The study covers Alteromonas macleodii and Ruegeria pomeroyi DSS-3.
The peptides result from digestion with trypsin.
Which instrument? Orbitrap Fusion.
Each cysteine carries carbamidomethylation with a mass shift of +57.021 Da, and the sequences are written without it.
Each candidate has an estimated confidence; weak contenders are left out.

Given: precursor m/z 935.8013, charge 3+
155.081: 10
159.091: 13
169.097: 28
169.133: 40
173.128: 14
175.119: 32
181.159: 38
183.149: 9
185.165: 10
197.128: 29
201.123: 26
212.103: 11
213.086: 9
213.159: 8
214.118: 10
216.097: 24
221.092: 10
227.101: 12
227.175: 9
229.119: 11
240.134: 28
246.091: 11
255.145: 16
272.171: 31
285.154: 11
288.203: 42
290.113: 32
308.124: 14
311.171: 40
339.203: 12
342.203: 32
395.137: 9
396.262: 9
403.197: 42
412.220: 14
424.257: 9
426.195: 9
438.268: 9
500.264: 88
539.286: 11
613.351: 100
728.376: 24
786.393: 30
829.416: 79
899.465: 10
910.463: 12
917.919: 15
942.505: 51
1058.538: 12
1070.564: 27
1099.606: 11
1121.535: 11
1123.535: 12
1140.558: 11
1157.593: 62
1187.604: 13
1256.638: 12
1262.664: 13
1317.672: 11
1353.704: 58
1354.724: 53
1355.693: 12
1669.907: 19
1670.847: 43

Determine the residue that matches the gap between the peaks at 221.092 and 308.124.
Gap: 87.032 | Match: serine (S) | Residue mass: 87.032

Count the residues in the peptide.
Peptide length = 25 residues.

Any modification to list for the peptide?
No.

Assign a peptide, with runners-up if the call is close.
1. GYSIVDPVNIYACPVSQLTDLPMPR, very strong

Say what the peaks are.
{"169.133": "internal-PV-CO", "173.128": "internal-SI-CO", "175.119": "y1", "185.165": "internal-IV-CO", "197.128": "internal-PV", "201.123": "internal-SI", "213.086": "internal-DP", "213.159": "internal-IV", "214.118": "internal-VN", "216.097": "internal-SQ", "221.092": "b2", "229.119": "internal-DL", "255.145": "y2-NH3", "272.171": "y2", "290.113": "b3-H2O", "308.124": "b3", "311.171": "internal-PVN", "395.137": "internal-YAC", "403.197": "b4-H2O", "412.220": "internal-PVSQ", "424.257": "internal-PVNI", "426.195": "internal-DPVN", "500.264": "y4", "613.351": "y5", "728.376": "y6", "829.416": "y7", "942.505": "y8", "1058.538": "b10", "1070.564": "y9", "1140.558": "y10-NH3", "1157.593": "y10", "1353.704": "y12"}

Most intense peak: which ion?
The peak at m/z 613.351 is assigned to y5, which represents the last 5 residues (LPMPR), charge 1+.

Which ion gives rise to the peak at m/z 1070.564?
The signal at m/z 1070.564 is annotated y9: the last 9 residues (QLTDLPMPR), charge 1+.

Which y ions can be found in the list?
y1, y2, y4, y5, y6, y7, y8, y9, y10 and y12.